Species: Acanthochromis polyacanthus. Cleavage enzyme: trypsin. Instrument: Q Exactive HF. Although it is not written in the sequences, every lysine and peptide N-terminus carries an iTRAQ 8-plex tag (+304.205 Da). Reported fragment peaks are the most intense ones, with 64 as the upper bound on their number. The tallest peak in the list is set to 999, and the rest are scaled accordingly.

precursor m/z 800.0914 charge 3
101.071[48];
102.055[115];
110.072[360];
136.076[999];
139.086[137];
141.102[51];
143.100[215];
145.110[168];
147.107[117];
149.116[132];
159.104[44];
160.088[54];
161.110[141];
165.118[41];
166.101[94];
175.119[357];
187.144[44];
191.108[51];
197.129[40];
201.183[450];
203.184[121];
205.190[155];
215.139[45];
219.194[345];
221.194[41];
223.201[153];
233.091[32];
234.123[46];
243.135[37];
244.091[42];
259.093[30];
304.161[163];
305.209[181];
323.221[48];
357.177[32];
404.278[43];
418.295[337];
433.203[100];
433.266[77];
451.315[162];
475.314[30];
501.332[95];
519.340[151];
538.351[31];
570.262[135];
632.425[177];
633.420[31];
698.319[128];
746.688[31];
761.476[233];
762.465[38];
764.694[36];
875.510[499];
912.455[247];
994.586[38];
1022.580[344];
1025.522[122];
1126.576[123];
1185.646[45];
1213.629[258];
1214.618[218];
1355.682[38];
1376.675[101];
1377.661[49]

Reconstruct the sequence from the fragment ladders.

Precursor (3+) at m/z 800.0914: neutral mass 2397.252 Da.

y series (read from the C-terminus; start 19.018, water plus a proton):
y1 175.119: +156.101 = R
y2 304.161: +129.042 = E
y3 433.203: +129.042 = E
y4 570.262: +137.059 = H
y5 698.319: +128.057 = Q
y7 912.455: +214.136 = a gap (could be L/I + T, in either order)
y8 1025.522: +113.067 = L/I
y9 1126.576: +101.054 = T
y11 1376.675: +250.099 = a gap (could be S + Y, in either order)
Delta (MH+ - last y): 1021.58 = an unassigned stretch

We read the b series from the N-terminus, starting from a proton (1.007):
b1 418.295: +417.288 = L/I with the terminal +304.21
b2 519.340: +101.045 = T
b3 632.425: +113.085 = L/I
b4 761.476: +129.051 = E
b5 875.510: +114.034 = N
b6 1022.580: +147.070 = F
b7 1185.646: +163.066 = Y

The complement of y 1126.576 lies 87.04 from b 1185.646: S

From these steps alone: LTLENFYSTL(214.136 Da)QHEER. I and L are not distinguished.

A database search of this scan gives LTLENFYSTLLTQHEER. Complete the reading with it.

The gap of 214.136 is LT, calculated 214.132.
Its calculated mass is 2397.248 Da, and the precursor gives 2397.252.

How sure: 99%
Fragment assignments:
| m/z | ion |
|---|---|
| 101.071 | imm Q |
| 102.055 | imm E |
| 110.072 | imm H |
| 136.076 | imm Y |
| 175.119 | y1 |
| 187.144 | int TL-28 |
| 197.129 | int TL-18 |
| 215.139 | int TL |
| 243.135 | int LE |
| 244.091 | int EN |
| 259.093 | int EE |
| 304.161 | y2 |
| 305.209 | cleaved tag |
| 357.177 | int LEN |
| 418.295 | b1 |
| 433.203 | y3 |
| 501.332 | b2-18 |
| 519.340 | b2 |
| 570.262 | y4 |
| 632.425 | b3 |
| 698.319 | y5 |
| 761.476 | b4 |
| 875.510 | b5 |
| 912.455 | y7 |
| 994.586 | a6 |
| 1022.580 | b6 |
| 1025.522 | y8 |
| 1126.576 | y9 |
| 1185.646 | b7 |
| 1213.629 | y10 |
| 1376.675 | y11 |